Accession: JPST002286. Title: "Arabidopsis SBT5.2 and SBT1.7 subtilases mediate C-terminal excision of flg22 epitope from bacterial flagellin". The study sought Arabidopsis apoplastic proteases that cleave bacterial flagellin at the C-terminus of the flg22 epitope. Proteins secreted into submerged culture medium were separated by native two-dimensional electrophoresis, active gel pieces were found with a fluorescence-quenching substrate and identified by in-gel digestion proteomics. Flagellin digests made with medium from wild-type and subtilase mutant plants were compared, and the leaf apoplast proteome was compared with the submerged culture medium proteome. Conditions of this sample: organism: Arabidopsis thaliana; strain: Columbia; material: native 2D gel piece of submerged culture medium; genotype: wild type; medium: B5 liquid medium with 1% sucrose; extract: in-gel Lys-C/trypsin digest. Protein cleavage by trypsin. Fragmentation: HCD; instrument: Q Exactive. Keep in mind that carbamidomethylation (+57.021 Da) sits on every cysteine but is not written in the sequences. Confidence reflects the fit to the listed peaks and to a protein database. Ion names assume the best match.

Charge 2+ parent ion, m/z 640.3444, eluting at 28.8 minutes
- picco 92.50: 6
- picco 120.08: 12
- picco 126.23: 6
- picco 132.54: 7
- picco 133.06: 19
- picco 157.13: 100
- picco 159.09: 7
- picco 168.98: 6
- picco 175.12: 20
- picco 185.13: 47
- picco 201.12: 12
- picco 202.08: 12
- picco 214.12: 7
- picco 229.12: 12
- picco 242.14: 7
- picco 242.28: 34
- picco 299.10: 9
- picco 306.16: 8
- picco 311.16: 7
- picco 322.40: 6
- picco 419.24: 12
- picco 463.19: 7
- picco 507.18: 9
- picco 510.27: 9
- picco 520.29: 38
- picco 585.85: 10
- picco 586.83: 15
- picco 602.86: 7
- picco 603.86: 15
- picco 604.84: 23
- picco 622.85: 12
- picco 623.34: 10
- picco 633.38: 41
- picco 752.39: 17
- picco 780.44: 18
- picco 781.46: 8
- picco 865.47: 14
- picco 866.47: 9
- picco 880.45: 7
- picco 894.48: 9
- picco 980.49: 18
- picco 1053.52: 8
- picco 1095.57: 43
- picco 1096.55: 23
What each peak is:
- 120.08: immonium F
- 157.13: a2
- 175.12: y1
- 185.13: b2
- 201.12: IS internal
- 202.08: SN internal
- 306.16: y2
- 419.24: y3
- 463.19: SNNF internal
- 520.29: y4
- 633.38: y5
- 780.44: y6
- 894.48: y7
- 1095.57: y9
Candidate sequences:
1. AISNNFLTLMR (near certain, 99%)
PTMs: none; Elemental formula: C56H94N16O16S; Calculated monoisotopic mass: 1278.6754 Da; Share of listed intensity explained: 52%; Backbone bonds with an ion: 8 of 10; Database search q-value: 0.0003; Measured neutral mass: 1278.674 Da; Residues the ladder does not order: A1-I2, S3-N4